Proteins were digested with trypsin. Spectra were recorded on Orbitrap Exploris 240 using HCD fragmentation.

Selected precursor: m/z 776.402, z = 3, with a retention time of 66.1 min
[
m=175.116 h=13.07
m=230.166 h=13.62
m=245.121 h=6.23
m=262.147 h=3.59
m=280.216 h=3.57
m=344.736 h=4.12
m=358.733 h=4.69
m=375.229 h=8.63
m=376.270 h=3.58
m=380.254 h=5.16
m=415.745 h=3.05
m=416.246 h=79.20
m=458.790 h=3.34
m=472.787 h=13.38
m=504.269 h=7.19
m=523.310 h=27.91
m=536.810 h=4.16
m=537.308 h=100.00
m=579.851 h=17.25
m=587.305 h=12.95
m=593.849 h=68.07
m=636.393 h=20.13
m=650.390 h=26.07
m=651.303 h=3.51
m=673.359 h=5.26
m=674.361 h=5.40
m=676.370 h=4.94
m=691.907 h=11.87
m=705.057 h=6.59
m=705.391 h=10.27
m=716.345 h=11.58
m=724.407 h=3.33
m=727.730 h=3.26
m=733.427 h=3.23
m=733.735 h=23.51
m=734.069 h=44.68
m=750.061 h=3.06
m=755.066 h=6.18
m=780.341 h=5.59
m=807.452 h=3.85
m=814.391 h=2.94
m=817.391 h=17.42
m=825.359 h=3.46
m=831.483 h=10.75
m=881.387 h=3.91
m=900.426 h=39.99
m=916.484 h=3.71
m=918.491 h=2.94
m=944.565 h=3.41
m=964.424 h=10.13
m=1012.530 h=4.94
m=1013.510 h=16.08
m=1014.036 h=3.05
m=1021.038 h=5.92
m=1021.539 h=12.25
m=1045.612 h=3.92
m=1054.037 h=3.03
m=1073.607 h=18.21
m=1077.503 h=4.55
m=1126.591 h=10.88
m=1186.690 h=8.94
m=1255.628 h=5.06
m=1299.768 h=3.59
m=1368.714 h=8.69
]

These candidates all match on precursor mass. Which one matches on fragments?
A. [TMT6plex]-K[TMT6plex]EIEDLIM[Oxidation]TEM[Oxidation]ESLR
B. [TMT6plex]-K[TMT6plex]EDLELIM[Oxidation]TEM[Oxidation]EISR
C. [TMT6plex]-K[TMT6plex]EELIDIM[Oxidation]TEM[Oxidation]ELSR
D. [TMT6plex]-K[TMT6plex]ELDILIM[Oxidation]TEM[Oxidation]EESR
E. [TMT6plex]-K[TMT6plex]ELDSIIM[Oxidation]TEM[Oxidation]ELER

[TMT6plex]-K[TMT6plex]EDLELIM[Oxidation]TEM[Oxidation]EISR, choice B.

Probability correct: 99%
Identified fragments:
- 175.116: y1
- 230.166: intact tag
- 245.121: y2-NH3
- 262.147: y2
- 358.733: b2++
- 375.229: y3
- 416.246: b3++
- 472.787: b4++
- 504.269: y4
- 537.308: b5++
- 587.305: y5-CH4SO
- 593.849: b6++
- 650.390: b7++
- 651.303: y5
- 716.345: y6-CH4SO
- 755.066: precursor-CH4SO+++
- 780.341: y6
- 817.391: y7-CH4SO
- 831.483: b3
- 881.387: y7
- 944.565: b4
- 964.424: y8-CH4SO
- 1045.612: a5
- 1073.607: b5
- 1077.503: y9-CH4SO
- 1186.690: b6
- 1299.768: b7